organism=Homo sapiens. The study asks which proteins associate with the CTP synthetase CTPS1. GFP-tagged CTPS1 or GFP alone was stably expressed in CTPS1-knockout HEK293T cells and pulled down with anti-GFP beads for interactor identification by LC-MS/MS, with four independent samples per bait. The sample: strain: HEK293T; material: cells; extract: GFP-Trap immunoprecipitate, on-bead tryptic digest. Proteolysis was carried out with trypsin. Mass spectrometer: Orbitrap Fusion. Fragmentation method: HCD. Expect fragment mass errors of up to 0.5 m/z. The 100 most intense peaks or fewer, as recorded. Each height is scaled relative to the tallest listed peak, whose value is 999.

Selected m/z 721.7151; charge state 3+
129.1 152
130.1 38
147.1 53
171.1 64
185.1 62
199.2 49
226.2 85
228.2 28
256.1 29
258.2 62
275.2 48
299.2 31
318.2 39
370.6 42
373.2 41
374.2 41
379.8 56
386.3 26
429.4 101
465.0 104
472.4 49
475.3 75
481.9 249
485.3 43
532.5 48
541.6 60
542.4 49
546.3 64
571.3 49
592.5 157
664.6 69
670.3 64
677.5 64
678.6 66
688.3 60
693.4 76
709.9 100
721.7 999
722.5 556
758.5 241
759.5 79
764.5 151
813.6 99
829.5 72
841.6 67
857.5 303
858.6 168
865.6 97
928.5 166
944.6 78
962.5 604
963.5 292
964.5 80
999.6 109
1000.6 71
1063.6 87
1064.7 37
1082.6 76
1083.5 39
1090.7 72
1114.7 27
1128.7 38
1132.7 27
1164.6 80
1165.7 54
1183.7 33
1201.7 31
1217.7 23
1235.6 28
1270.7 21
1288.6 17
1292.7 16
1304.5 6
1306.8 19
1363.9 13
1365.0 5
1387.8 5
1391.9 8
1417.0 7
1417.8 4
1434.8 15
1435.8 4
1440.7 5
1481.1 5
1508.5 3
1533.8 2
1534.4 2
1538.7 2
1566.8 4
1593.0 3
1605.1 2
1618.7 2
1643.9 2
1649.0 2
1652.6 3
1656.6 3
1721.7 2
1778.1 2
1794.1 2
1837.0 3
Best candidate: KVASVDSAVAATTPTSMATVQK (very high)
Formula: C91H159N25O33S
Theoretical neutral mass: 2162.1253 Da
Precursor error: -0.8 ppm
Share of listed intensity explained: 57%
Bond coverage: 18 of 21
Organism: Homo sapiens
Fragment annotation: 129.1 y1-H2O, 147.1 y1, 228.2 b2, 258.2 y2-NH3, 275.2 y2, 299.2 b3, 374.2 y3, 379.8 b8++, 386.3 b4, 429.4 b9++, 465.0 b10++, 475.3 y4, 481.9 y9++, 485.3 b5, 532.5 y10++, 546.3 y5, 592.5 b13-H2O++, 670.3 b7-NH3, 677.5 y6, 758.5 b8, 759.5 b8 13C, 764.5 y7, 829.5 a9, 857.5 b9, 858.6 b9 13C, 865.6 y8, 928.5 b10, 962.5 y9, 963.5 y9 13C, 999.6 b11, 1000.6 b11 13C, 1063.6 y10, 1064.7 y10 13C, 1082.6 b12-H2O, 1083.5 b12-H2O 13C, 1164.6 y11, 1165.7 y11 13C, 1183.7 b13-H2O, 1201.7 b13, 1217.7 y12-H2O, 1235.6 y12, 1288.6 y13-H2O, 1306.8 y13